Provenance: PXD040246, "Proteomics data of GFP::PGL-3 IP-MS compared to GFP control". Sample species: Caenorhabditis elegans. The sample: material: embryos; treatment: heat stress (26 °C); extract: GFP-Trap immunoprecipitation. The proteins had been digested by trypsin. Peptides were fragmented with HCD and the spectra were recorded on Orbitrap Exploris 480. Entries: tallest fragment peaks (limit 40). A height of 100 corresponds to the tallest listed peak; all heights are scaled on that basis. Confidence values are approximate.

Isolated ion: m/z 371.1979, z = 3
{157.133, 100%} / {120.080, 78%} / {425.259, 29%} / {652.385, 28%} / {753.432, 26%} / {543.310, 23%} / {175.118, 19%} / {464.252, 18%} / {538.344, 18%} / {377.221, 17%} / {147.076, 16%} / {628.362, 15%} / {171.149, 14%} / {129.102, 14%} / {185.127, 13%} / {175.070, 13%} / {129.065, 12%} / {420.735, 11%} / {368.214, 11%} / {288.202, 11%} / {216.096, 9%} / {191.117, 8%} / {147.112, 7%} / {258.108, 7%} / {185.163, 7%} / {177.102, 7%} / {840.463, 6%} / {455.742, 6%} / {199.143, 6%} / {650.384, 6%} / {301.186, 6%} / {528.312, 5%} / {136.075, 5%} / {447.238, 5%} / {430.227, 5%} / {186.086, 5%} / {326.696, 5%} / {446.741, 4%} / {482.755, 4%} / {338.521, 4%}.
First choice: FANEFEVKK
Assignment confidence: 0.98
Modifications: none
Formula: C52H78N12O15
Precursor mass error: +0.8 ppm
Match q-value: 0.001
Residues whose order the peaks leave open: N3-E4, F5-K8
Peak identities: 120.08: imm F; 129.10: y1-H2O+; 147.11: y1+; 191.12: a2+; 447.24: y7++; 482.76: y8++; 650.38: y5+